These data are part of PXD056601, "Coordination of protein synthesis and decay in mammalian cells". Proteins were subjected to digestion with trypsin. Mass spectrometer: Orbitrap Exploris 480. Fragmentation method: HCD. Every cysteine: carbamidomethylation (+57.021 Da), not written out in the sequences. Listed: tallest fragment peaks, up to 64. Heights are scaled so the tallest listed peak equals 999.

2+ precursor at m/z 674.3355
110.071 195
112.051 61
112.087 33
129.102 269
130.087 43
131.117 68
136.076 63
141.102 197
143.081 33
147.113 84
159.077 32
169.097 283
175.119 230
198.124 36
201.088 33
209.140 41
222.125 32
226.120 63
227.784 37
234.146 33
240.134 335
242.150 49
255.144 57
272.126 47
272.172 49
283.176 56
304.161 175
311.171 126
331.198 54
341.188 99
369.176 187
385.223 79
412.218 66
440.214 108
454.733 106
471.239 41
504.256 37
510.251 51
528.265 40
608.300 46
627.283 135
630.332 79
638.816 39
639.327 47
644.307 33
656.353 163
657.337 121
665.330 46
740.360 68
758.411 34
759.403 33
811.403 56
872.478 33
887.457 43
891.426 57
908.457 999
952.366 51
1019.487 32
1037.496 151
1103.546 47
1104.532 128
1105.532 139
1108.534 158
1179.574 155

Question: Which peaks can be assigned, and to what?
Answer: 110.071 is imm. H; 112.087 is imm. R-NH3; 141.102 is a2; 143.081 is internal-AA; 169.097 is b2; 175.119 is y1; 201.088 is internal-AE; 222.125 is b3-H2O; 240.134 is b3; 242.150 is internal-AIG; 272.126 is internal-AAE; 283.176 is a4; 304.161 is y2; 311.171 is b4; 369.176 is internal-PAAE; 412.218 is a5; 440.214 is b5; 454.733 is y8²⁺; 510.251 is y9-H2O²⁺; 608.300 is b7; 627.283 is y5; 638.816 is y12²⁺; 665.330 is precursor-H2O²⁺; 740.360 is y6; 811.403 is y7; 891.426 is y8-NH3; 908.457 is y8; 1019.487 is y9-H2O; 1037.496 is y9; 1108.534 is y10; 1179.574 is y11

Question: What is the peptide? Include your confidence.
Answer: APAAEPAIGEHER
Assignment confidence: 99%

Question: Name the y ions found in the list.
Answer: y1, y2, y5, y6, y7, y8, y9, y10, y11 and y12.

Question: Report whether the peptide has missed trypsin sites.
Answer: None were missed.

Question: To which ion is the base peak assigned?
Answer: The signal at m/z 908.457 corresponds to y8, namely the last 8 residues (PAIGEHER), charge 1+.